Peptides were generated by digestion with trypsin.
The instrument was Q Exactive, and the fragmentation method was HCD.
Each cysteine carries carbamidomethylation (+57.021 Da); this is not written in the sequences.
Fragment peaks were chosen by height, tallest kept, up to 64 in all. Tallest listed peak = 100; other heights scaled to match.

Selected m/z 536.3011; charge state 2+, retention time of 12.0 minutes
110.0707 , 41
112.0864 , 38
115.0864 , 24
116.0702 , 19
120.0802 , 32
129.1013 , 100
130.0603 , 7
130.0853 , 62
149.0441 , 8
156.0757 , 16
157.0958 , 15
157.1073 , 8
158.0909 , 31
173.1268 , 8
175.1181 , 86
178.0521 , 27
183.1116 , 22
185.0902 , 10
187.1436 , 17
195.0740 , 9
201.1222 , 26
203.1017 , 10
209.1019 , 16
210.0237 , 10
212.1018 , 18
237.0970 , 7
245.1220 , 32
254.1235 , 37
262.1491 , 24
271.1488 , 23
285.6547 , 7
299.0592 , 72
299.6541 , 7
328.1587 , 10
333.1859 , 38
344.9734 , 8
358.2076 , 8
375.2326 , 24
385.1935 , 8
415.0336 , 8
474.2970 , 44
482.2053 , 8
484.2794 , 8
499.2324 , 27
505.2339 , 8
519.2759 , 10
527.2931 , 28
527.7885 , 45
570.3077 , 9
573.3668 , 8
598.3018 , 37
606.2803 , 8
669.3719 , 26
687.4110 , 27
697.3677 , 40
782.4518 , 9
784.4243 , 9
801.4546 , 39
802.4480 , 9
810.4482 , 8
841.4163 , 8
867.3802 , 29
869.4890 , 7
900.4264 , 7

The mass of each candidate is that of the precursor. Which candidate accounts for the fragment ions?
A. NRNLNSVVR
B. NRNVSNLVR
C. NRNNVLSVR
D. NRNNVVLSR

D, which is NRNNVVLSR.

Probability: 99%
Assigned peaks:
imm. R-NH3 112.0864
y1-H2O 157.1073
y1-NH3 158.0909
internal-LS-CO 173.1268
y1 175.1181
internal-LS-H2O 183.1116
internal-LS 201.1222
y2-NH3 245.1220
b2-NH3 254.1235
y2 262.1491
b2 271.1488
b5^2 299.6541
internal-NNV 328.1587
y3-NH3 358.2076
y3 375.2326
b3 385.1935
y4 474.2970
b4-NH3 482.2053
b4 499.2324
precursor-H2O^2 527.2931
precursor-NH3^2 527.7885
a5 570.3077
y5 573.3668
b5 598.3018
a6 669.3719
y6 687.4110
b6 697.3677
a7 782.4518
y7-NH3 784.4243
y7 801.4546
b7 810.4482